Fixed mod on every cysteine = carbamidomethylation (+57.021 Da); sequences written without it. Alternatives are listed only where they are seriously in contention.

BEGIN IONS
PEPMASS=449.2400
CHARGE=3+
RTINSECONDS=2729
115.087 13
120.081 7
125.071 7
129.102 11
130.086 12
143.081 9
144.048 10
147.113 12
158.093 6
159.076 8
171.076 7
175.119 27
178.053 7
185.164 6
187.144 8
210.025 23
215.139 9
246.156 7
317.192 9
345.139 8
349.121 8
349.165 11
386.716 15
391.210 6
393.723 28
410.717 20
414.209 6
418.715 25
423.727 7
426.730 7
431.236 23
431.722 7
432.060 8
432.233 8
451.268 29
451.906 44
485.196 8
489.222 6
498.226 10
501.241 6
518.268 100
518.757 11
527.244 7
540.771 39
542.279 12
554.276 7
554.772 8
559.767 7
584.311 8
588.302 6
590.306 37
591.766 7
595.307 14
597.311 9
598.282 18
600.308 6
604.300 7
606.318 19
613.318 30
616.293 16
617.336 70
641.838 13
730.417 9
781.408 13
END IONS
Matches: {"ITGN(+0.98)ASAIVSNAAR": "95%"}
Molecular formula: C55H96N18O21
Mass error: -1.2 ppm
Matched intensity: 35%
Bonds covered: 8 of 13
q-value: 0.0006
Organism: Synechocystis sp.
Precursor neutral mass: 1344.698 Da
What each peak is: y5 (518.27) | y6 (617.34) | y1 (175.12) | y4 (431.24) | b7-H2O (598.28) | b7 (616.29) | y7 (730.42) | b2 (215.14) | y3 (317.19) | a2 (187.14) | TGN(+0.98)A internal (345.14) | y2 (246.16) | b6-H2O (527.24) | a7 (588.30) | y1-NH3 (158.09) | y6-NH3 (600.31) | y5-NH3 (501.24) | y4-NH3 (414.21)

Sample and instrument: Taxonomy: Synechocystis sp. PCC 6803 substr. GT-S. The sample: treatment: BS3 chemical cross-linking. Protease: trypsin. Measured on Q Exactive HF.